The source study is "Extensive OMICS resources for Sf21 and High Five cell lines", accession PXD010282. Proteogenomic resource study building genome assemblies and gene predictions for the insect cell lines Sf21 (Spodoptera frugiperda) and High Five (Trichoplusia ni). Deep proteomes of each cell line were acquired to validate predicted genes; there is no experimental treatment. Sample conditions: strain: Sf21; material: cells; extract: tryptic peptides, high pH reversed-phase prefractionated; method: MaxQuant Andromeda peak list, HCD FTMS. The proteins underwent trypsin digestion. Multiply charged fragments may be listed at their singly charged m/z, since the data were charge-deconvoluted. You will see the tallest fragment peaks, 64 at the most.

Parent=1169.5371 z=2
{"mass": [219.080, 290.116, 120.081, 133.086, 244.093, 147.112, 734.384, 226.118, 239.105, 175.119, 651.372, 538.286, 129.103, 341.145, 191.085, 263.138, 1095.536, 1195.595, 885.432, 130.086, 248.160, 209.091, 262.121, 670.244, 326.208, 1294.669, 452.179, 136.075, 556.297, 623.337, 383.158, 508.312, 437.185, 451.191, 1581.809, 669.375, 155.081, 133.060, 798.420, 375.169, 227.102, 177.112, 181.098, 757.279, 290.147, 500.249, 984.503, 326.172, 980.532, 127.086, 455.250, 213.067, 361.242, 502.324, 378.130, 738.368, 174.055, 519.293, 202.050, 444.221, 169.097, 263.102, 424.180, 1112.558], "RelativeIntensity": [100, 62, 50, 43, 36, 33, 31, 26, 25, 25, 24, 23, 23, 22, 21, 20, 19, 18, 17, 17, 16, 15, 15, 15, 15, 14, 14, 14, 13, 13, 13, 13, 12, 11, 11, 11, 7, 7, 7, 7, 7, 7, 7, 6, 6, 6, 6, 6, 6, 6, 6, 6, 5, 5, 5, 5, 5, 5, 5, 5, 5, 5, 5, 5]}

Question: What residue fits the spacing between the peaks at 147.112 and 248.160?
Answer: The separation is 101.048, consistent with threonine (T) at residue mass 101.048.

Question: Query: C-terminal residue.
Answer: Lysine (K).

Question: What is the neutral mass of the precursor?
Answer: Neutral mass: 2337.060 Da; formula: (m/z − 1.00728) × 2.

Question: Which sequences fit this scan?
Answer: M(ox)AAFADEDIVM(ox)QVFDDFLTK
Conf.: secure, 99%
Could also be: none close

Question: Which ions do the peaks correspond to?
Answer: F immonium = 120.081, y1-H2O = 129.103, y1-NH3 = 130.086, y1 = 147.112, b2-CH4SO = 155.081, a2 = 191.085, b2 = 219.080, b3-CH4SO = 226.118, y2 = 248.160, a3 = 262.121, internal FD = 263.102, b3 = 290.116, internal AAF = 290.147, y3 = 361.242, internal VM(ox)Q = 375.169, internal FDD = 378.130, b4 = 437.185, b5-CH4SO = 444.221, y4 = 508.312, y5 = 623.337, y6 = 738.368, y7 = 885.432, y8 = 984.503, y9-NH3 = 1095.536, y9 = 1112.558, y10-CH4SO = 1195.595, y11-CH4SO = 1294.669

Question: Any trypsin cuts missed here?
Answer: No, none.

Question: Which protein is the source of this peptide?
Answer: Autophagy-related protein 13 (SFRICE_030715, A0A2H1W5V8, Spodoptera frugiperda), residues 255 to 274; number of other genes with the same peptide: 1.

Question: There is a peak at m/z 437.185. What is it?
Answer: Peak at m/z 437.185, assigned b4: the first 4 residues (MAAF), charge 1+.

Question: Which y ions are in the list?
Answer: y1, y2, y3, y4, y5, y6, y7, y8 and y9.